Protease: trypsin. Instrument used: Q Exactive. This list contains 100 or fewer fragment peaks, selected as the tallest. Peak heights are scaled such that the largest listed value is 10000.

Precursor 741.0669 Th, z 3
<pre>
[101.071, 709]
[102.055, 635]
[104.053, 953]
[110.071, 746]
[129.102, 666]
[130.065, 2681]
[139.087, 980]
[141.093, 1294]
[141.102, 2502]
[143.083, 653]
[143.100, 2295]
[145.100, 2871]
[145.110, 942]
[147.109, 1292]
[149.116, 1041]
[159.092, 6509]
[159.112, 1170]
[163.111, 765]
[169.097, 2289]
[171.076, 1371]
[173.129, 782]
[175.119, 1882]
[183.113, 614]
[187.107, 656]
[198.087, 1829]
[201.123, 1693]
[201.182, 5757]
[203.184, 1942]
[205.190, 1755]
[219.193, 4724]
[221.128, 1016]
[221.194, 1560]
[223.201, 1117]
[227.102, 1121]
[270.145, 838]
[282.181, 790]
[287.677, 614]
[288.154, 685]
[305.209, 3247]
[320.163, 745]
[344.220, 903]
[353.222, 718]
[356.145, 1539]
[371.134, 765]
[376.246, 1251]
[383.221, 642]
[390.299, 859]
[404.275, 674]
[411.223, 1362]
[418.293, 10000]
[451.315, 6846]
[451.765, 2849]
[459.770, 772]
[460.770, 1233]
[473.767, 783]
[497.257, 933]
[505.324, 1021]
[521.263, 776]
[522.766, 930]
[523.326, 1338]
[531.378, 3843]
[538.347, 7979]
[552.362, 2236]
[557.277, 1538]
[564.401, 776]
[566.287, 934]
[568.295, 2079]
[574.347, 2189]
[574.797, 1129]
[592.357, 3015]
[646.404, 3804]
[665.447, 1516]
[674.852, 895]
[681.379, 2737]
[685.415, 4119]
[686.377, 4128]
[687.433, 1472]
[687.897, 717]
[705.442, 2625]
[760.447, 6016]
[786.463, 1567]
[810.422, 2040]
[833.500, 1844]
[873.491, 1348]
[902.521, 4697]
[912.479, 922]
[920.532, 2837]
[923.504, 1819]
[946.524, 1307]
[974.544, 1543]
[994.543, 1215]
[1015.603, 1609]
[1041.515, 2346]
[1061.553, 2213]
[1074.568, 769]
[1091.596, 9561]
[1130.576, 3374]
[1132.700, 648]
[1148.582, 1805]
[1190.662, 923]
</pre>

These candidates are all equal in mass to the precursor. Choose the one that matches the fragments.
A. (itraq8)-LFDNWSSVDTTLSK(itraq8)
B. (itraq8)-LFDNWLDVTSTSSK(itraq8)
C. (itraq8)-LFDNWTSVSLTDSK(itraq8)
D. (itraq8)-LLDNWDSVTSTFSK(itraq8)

Option: D; peptide: (itraq8)-LLDNWDSVTSTFSK(itraq8). Totals of matched b and y ions: 3 for A, 3 for B, 3 for C and 13 for D.

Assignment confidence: 99%
Peak annotations:
b1: 418.293
y2: 538.347
y1: 451.315
immonium W: 159.092
b4: 760.447
y3: 685.415
b2: 531.378
b3: 646.404
b7-H2O: 1130.576
intact tag: 305.209
b6: 1061.553
b7: 1148.582
y4: 786.463
y6: 974.544
y5: 873.491
b5: 946.524
a1: 390.299
int. SVT-H2O: 270.145
int. SVT: 288.154